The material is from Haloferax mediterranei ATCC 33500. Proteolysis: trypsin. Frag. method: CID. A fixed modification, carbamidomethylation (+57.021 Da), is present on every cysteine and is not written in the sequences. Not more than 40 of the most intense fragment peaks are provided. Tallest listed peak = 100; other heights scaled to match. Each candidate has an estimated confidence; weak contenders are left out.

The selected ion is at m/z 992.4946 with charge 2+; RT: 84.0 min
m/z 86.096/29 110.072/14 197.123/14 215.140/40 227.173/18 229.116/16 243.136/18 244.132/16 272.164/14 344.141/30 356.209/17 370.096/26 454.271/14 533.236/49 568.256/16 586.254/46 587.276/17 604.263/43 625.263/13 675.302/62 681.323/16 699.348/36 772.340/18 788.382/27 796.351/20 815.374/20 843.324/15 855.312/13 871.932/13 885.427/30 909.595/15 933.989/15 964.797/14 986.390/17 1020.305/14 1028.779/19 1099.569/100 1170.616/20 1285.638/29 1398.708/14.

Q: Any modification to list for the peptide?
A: No reportable modification.

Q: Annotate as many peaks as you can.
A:
1099.569  y11
675.302  y7
533.236  y5
586.254  y6-H2O
604.263  y6
215.140  a2
699.348  b6
344.141  int(LDD)
885.427  b8
1285.638  y13
86.096  L/I immonium
788.382  y8
1170.616  y12
227.173  int(IL)
243.136  b2
229.116  int(LD)
568.256  b5-H2O
1398.708  y14

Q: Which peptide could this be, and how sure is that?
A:
1) EILDDIDAPTIIAAGDADR [secure]

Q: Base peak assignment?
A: The identity of the m/z 1099.569 peak is y11: the last 11 residues (PTIIAAGDADR), charge 1+.

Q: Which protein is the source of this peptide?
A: Alpha/beta hydrolase (hydD, I3R523), residues 204 to 222.